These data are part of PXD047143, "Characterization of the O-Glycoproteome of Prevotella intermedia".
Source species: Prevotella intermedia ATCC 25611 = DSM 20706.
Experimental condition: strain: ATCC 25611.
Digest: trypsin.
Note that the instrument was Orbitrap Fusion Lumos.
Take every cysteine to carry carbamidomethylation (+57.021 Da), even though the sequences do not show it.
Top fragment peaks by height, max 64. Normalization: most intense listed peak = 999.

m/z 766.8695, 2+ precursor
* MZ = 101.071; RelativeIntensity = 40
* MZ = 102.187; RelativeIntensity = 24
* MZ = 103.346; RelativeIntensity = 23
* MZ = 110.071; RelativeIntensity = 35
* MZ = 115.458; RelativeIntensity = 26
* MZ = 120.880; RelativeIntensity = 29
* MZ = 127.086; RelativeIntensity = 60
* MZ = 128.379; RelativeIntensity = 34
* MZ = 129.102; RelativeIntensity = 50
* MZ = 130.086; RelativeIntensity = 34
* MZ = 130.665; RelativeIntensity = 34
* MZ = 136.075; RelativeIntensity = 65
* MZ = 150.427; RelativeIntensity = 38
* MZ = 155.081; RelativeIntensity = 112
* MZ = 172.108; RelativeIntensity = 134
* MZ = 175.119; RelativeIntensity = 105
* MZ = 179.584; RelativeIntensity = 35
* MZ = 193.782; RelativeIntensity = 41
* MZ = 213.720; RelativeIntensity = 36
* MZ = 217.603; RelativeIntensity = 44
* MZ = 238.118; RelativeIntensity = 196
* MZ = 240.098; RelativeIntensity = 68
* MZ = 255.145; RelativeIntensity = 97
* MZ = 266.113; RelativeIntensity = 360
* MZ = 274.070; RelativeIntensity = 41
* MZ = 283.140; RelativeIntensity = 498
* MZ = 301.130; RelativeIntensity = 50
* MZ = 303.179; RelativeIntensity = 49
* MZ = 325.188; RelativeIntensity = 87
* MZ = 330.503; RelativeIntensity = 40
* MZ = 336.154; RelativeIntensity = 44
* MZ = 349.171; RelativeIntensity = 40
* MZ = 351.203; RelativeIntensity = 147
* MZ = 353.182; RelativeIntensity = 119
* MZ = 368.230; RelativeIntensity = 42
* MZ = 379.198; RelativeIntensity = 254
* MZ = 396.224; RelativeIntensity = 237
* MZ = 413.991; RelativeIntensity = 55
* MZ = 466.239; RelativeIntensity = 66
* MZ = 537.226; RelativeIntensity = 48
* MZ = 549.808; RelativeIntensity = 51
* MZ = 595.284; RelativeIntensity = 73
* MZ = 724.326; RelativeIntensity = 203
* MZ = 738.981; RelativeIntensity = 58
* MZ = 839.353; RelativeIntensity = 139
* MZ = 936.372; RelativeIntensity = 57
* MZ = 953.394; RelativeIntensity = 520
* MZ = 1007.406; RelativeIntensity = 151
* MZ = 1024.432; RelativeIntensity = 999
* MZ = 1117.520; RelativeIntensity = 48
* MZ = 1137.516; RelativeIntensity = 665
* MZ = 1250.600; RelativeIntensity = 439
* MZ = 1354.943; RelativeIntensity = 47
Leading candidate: [+26.0157]-QQLLANDEEYQR (prob. 90%)
Monoisotopic mass: 1531.7267 Da; Intensity explained: 75%; Backbone bonds with an ion: 11 of 11; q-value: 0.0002; Neutral mass: 1531.724 Da; Order not fixed by the main ion series: none
Peak identities: 101.071 imm(Q), 127.086 a(1), 136.075 imm(Y), 155.081 b(1), 175.119 y(1), 255.145 a(2), 266.113 b(2)-NH3, 283.140 b(2), 303.179 y(2), 368.230 a(3), 379.198 b(3)-NH3, 396.224 b(3), 466.239 y(3), 595.284 y(4), 724.326 y(5), 839.353 y(6), 936.372 y(7)-NH3, 953.394 y(7), 1007.406 y(8)-NH3, 1024.432 y(8), 1137.516 y(9), 1250.600 y(10)